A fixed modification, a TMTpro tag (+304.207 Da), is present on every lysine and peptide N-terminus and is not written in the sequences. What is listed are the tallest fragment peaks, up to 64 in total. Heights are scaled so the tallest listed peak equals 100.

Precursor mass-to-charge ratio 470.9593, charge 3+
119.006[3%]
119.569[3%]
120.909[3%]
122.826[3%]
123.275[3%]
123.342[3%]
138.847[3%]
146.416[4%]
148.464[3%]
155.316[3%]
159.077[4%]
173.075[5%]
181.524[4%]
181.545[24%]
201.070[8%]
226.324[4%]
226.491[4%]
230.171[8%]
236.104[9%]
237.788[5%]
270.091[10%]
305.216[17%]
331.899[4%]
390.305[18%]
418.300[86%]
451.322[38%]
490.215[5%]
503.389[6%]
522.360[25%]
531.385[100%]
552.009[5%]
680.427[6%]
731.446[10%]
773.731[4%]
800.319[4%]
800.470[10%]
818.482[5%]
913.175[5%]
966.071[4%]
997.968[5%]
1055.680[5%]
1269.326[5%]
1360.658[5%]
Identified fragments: [(451.322, "y1+"), (522.360, "y2+"), (680.427, "y4+"), (418.300, "b1+"), (531.385, "b2+"), (731.446, "b4+"), (818.482, "b5+"), (800.470, "b5-H2O+"), (390.305, "a1+"), (503.389, "a2+"), (159.077, "internal-SA"), (173.075, "internal-PC-CO"), (201.070, "internal-PC"), (305.216, "whole tag")]
Putative peptide: LLPCSAAK [0.99]
Mods: only the fixed ones; Elemental formula: C51[13C]14H113N11[15N]4O16S; Theoretical neutral mass: 1409.8562 Da; Precursor error: -0.1 ppm

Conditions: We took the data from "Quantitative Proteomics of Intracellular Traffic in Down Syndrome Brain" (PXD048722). The material is from Mus musculus. Recorded for this sample: strain: Ts65Dn x B6C3F1 offspring; material: cerebral cortex synaptic fraction; extract: Triton-insoluble synaptic fraction. The digest was prepared with trypsin. Spectra from Orbitrap Fusion.